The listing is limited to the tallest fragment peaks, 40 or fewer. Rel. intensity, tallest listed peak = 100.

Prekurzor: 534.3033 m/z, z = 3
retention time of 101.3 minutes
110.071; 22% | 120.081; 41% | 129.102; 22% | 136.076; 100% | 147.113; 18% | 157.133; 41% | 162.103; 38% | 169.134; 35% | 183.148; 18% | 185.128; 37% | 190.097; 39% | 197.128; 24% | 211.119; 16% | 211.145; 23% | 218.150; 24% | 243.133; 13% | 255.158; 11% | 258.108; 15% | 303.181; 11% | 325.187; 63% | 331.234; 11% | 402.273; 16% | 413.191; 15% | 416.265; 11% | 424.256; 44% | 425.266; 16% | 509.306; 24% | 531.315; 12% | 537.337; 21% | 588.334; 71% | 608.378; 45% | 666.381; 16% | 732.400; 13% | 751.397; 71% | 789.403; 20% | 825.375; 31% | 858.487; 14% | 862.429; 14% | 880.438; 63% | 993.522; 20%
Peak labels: y1+ +K at 147.113; y2+ +A at 218.150; y3+ +I at 331.234; y4+ +A at 402.273; y5+ +E at 531.315; y6+ +G at 588.334; y7+ +Y at 751.397; y8+ +E at 880.438; y9+ +L at 993.522; b2+ +LA at 185.128; b5+ +PVQ at 509.306; b6+ +V at 608.378; y1-H2O+ at 129.102; y8-H2O+ at 862.429; a2+ at 157.133; internal PV-CO at 169.134; internal PV at 197.128; internal LE at 243.133; internal GEA at 258.108; internal PVQ at 325.187; internal PVQV at 424.256; internal PVQVL at 537.337; internal PVQVLE at 666.381; imm. Y at 136.076
Putative peptide: LAPVQVLEYGEAIAK, 0.99
Mods: none; Monoisotopic mass: 1599.8872 Da; Matched intensity: 71%; Bond coverage: 11 of 14; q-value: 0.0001; Order taken from the database: L1-A2, P3-Q5

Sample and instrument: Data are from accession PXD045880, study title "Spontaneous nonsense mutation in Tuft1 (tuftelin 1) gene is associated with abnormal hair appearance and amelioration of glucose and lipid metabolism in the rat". The sample under study is from Rattus norvegicus. Protease: trypsin. MS/MS on Orbitrap Exploris 480, fragmentation by HCD.